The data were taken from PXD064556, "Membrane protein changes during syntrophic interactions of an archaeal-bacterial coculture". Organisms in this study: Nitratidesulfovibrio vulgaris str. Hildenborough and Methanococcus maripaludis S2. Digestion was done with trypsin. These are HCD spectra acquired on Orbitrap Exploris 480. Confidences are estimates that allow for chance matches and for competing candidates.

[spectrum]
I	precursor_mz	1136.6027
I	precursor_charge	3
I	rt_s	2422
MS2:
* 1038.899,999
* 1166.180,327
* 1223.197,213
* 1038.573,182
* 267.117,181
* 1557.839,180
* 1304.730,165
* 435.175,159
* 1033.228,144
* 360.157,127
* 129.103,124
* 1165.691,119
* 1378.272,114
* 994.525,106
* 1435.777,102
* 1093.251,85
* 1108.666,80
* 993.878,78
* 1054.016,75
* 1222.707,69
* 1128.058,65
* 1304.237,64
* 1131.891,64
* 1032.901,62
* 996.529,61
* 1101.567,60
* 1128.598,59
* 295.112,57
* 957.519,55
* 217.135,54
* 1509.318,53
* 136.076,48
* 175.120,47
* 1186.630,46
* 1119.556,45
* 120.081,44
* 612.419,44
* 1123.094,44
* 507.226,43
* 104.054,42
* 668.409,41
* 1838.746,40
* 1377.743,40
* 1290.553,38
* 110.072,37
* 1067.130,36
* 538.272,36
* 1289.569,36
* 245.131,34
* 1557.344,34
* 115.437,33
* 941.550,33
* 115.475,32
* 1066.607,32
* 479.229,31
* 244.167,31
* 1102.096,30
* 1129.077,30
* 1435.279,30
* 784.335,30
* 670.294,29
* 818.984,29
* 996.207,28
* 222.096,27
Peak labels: {"a(2)": 267.117, "y(22)++ M+1": 1304.730, "y(1)-H2O": 129.103, "y(20)++": 1165.691, "y(21)++": 1222.707, "y(22)++": 1304.237, "b(2)": 295.112, "Imm-Y": 136.076, "Imm-F": 120.081, "y(5)": 612.419, "Imm-M": 104.054, "y(11)++": 668.409, "y(23)++": 1377.743, "Imm-H": 110.072, "y(26)++": 1557.344, "y(16)++": 941.550, "y(9)": 1066.607, "y(2)": 244.167, "y(24)++": 1435.279}
Best match: MYPFDFYNPTHIVFGKDRLPEIDRLVPK
Match probability: 0.90
Other possibilities: -
Modifications: none | Formula: C161H239N39O41S | Theoretical neutral mass: 3406.7536 Da | Mass error: +9.6 ppm | Explained intensity: 23% | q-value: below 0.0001 | Measured neutral mass: 3406.786 Da